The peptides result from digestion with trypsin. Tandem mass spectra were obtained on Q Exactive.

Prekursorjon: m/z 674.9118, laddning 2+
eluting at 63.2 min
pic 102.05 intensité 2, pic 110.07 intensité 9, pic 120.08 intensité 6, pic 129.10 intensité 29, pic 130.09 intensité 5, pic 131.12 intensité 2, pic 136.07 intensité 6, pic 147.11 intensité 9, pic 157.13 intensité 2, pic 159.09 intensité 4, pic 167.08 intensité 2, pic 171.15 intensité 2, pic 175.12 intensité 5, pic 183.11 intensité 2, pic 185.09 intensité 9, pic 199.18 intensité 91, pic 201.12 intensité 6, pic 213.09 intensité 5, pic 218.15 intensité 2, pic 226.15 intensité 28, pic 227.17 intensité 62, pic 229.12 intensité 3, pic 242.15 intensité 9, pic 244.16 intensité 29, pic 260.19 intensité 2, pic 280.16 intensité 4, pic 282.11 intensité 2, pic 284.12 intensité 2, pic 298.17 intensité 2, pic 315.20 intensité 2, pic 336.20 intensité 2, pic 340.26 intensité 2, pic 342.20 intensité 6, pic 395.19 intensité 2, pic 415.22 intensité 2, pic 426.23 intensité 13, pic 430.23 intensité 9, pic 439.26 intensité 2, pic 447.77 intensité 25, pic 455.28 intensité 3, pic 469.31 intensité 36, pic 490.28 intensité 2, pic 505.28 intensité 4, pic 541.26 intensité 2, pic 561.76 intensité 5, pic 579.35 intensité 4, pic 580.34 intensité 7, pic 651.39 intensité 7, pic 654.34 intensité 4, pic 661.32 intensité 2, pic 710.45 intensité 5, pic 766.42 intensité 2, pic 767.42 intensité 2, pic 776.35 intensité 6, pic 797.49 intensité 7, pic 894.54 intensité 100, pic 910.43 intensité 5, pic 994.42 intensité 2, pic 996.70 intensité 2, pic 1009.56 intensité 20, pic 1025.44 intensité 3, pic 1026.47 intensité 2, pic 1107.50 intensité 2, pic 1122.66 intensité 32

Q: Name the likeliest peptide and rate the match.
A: IILDPSLQPKPK
Conf.: 99%

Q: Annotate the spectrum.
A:
| m/z | ion |
|---|---|
| 129.10 | y(1)-H2O |
| 130.09 | y(1)-NH3 |
| 147.11 | y(1) |
| 167.08 | internal-PS-H2O |
| 183.11 | internal-SL-H2O |
| 185.09 | internal-PS |
| 199.18 | a(2) |
| 201.12 | internal-SL |
| 213.09 | internal-DP |
| 226.15 | y(2)-H2O |
| 227.17 | b(2) |
| 229.12 | internal-LD |
| 242.15 | internal-LQ |
| 244.16 | y(2) |
| 280.16 | internal-PSL-H2O |
| 298.17 | internal-PSL |
| 340.26 | b(3) |
| 342.20 | internal-ILD |
| 426.23 | internal-PSLQ |
| 439.26 | y(8)-NH3++ |
| 447.77 | y(8)++ |
| 455.28 | b(4) |
| 469.31 | y(4) |
| 505.28 | y(9)++ |
| 580.34 | y(5)-NH3 |
| 710.45 | y(6) |
| 797.49 | y(7) |
| 894.54 | y(8) |
| 1009.56 | y(9) |

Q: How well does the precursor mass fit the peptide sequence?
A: Expected m/z 674.9136; deviation -2.6 ppm.

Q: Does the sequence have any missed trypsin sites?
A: None present.